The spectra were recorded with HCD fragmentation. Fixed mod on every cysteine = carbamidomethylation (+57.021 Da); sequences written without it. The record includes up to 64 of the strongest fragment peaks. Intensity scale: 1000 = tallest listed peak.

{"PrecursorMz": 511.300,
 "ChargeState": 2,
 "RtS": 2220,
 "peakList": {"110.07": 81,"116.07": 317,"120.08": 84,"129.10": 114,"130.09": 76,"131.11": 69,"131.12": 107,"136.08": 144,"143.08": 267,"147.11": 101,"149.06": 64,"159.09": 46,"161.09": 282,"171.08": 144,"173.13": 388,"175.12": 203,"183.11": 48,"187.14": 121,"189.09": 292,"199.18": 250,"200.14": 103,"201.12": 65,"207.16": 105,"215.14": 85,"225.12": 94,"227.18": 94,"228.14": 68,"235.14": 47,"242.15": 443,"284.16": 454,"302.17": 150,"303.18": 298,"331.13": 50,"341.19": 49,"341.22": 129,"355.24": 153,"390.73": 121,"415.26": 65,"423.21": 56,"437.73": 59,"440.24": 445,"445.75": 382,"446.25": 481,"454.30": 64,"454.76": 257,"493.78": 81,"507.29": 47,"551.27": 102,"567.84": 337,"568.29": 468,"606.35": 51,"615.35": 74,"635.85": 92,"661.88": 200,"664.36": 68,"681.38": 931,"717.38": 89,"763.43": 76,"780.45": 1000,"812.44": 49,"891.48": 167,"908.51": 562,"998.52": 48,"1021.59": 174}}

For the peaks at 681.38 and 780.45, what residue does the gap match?
Gap of 99.07 observed, consistent with residue mass 99.07 for valine (V).

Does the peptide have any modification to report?
Modifications to report: none.

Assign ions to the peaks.
y1+ +R (175.12) | y2+ +Q (303.18) | y3+ +H (440.24) | y5+ +LQ (681.38) | y6+ +V (780.45) | y6++ (390.73) | y7+ +Q (908.51) | y7++ (454.76) | b2+ +LQ (242.15) | b3+ +V (341.22) | b4+ +L (454.30) | y3-NH3+ (423.21) | y4-NH3+ (551.27) | y5-NH3+ (664.36) | y6-NH3+ (763.43) | y7-NH3+ (891.48) | y7-NH3++ (446.25) | b2-NH3+ (225.12) | precursor+ (1021.59) | int(QV-CO) (200.14) | int(QV) (228.14) | imm. H (110.07)

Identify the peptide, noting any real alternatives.
LQVLQHQR
Confidence: near certain

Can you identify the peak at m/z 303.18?
The ion y2+ accounts for m/z 303.18: the last 2 residues (QR), charge 1+.

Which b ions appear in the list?
b2, b3 and b4.

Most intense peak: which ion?
Assignment for m/z 780.45: y6+, i.e. the last 6 residues (VLQHQR), charge 1+.